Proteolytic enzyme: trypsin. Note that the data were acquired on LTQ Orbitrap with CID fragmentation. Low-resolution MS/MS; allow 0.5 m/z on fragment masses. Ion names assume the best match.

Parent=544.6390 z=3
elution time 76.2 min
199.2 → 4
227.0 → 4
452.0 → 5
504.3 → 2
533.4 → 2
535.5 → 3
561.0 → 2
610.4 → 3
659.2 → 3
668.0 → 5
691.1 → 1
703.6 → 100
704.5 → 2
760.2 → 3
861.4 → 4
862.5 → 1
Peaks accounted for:
mz,ion
703.6,y13^2
668.0,y12^2
452.0,y8-H2O^2
199.2,a2
227.0,b2
760.2,y14^2
610.4,y11^2
561.0,y10^2
Sequences that fit:
* LIADVLSQYPDKAAK: high
Modifications: none; Elemental formula: C74H122N18O23; Monoisotopic mass: 1630.8930 Da; Precursor mass error: +1.3 ppm; Explained intensity: 88%; Backbone bonds with an ion: 5 of 14; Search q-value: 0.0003